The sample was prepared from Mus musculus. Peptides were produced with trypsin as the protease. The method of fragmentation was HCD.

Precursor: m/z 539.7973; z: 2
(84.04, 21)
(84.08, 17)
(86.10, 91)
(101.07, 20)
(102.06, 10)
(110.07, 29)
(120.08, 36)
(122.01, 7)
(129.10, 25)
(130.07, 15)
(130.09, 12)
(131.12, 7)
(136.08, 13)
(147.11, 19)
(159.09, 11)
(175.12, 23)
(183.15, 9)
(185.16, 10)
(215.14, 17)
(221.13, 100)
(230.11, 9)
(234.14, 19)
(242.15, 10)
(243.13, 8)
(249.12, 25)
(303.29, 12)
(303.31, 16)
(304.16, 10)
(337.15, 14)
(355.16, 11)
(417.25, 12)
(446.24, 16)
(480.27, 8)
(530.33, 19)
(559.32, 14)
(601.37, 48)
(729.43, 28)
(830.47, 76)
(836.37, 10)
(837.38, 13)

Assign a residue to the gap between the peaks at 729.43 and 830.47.
Between the peaks lies a gap of 101.04, matching threonine (T), for which the residue mass is 101.05.

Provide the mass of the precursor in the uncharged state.
The m/z less the proton mass (1.00728), all multiplied by 2, is 1077.580 Da.

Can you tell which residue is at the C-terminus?
R, arginine.

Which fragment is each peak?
{"175.12": "y1 +R", "304.16": "y2 +E", "417.25": "y3 +L", "530.33": "y4 +L", "601.37": "y5 +A", "729.43": "y6 +Q", "830.47": "y7 +T", "249.12": "b2 +TF", "480.27": "y8-H2O 2+", "221.13": "a2", "215.14": "int(LE-CO)", "230.11": "int(TQ)", "243.13": "int(LE)", "84.04": "immonium E-H2O", "86.10": "immonium L/I", "101.07": "immonium Q", "102.06": "immonium E", "120.08": "immonium F"}

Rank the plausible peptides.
{"TFTQALLER": "99%"}